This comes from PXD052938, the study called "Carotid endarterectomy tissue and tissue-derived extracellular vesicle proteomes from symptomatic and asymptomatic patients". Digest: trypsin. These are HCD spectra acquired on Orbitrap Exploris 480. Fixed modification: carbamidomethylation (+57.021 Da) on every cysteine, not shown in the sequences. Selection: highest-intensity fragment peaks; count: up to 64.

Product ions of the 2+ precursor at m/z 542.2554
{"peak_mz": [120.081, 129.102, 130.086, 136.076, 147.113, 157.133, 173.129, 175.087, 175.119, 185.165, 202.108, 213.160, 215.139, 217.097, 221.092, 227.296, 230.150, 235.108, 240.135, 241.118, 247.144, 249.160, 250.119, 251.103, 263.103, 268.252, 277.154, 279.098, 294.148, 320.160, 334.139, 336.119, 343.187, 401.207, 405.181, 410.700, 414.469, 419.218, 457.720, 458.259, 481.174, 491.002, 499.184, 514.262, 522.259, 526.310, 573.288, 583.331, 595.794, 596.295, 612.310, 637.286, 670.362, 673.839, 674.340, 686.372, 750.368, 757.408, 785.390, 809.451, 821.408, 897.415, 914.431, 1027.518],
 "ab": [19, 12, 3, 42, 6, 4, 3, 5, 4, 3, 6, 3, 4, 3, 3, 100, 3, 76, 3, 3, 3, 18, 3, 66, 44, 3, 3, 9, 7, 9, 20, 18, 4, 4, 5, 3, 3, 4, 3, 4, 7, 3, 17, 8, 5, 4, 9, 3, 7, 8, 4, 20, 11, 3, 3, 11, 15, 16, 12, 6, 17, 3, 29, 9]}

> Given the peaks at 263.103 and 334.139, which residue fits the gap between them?
Delta = 71.036; match: alanine (A) (residue mass 71.037).

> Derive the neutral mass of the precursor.
1082.496 Da [(m/z − 1.00728) × 2].

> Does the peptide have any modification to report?
Yes, record oxidation on M8.

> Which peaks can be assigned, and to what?
147.113 -> y1+ +K; 294.148 -> y2+ +M(+15.99); 522.259 -> y4+ +VE; 637.286 -> y5+ +D; 750.368 -> y6+ +L; 821.408 -> y7+ +A; 263.103 -> b2+ +DF; 334.139 -> b3+ +A; 129.102 -> y1-H2O+; 130.086 -> y1-NH3+; 230.150 -> y2-CH4SO+; 405.181 -> y3-H2O+; 458.259 -> y4-CH4SO+; 573.288 -> y5-CH4SO+; 686.372 -> y6-CH4SO+; 757.408 -> y7-CH4SO+; 235.108 -> a2+; 120.081 -> imm. F

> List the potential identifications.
{"DFALDVEM(+15.99)K": "99%"}
Probable second peptide in the scan: DYGVYLEDSGHTLR (3+, m/z 542.26): 175.119 -> y1+; 279.098 -> b2+; 336.119 -> b3+; 526.310 -> y4+; 583.331 -> y5+; 670.362 -> y6+; 785.390 -> y7+; 914.431 -> y8+; 1027.518 -> y9+